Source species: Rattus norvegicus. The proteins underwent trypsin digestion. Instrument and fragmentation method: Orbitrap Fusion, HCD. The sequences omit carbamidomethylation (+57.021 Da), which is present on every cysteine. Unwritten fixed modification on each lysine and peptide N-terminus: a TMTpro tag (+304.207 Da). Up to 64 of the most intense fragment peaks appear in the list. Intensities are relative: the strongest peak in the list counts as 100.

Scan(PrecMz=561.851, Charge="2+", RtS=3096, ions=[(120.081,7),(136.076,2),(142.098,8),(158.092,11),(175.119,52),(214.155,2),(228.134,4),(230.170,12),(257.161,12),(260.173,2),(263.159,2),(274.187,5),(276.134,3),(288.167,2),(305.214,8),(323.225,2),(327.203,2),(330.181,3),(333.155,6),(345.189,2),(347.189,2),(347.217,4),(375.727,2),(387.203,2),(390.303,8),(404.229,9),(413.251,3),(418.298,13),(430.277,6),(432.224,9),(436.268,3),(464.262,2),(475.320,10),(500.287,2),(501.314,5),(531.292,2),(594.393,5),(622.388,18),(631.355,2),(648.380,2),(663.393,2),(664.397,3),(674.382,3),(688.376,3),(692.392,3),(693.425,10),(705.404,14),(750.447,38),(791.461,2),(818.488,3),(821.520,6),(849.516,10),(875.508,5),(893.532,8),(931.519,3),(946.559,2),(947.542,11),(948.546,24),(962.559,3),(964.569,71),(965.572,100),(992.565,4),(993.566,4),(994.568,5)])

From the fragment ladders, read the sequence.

Neutral mass 1121.687 Da (precursor m/z 561.851, 2+).

Reading from the C-terminal end, the y series starts at water plus a proton (19.018):
y1 175.119: +156.101 = R
y2 274.187: +99.068 = V
y? 430.277: +156.090 = a gap (could be R, or G + V, in either order)
y? 501.314: +71.037 = A
y? 648.380: +147.066 = F
y? 705.404: +57.024 = G
Whole peptide (MH+) minus the last y ion: 417.29 = L/I with the terminal +304.21

The b series goes from the N-terminus, and its starting value is a proton (1.007):
b1 418.298: +417.291 = L/I with the terminal +304.21
b2 475.320: +57.022 = G
b3 622.388: +147.068 = F
b4 693.425: +71.037 = A
b5 750.447: +57.022 = G
b6 849.516: +99.069 = V
MH+ less water exceeds the last b ion by 255.17, corresponding to a gap (could be R + V, in either order)

The peptide comes out as LGFAGVVR, calculated mass 1121.688 Da. The masses do not tell L from I, so that choice is not read from the ladders.

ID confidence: 99%
Fragment assignments:
- 120.081: imm F
- 158.092: y1-NH3
- 175.119: y1
- 228.134: internal AGV
- 257.161: y2-NH3
- 274.187: y2
- 276.134: internal GFA
- 305.214: whole tag
- 327.203: internal AGVV
- 333.155: internal GFAG
- 390.303: a1
- 413.251: y4-NH3
- 418.298: b1
- 430.277: y4
- 475.320: b2
- 501.314: y5
- 594.393: a3
- 622.388: b3
- 631.355: y6-NH3
- 648.380: y6
- 688.376: y7-NH3
- 693.425: b4
- 705.404: y7
- 750.447: b5
- 821.520: a6
- 849.516: b6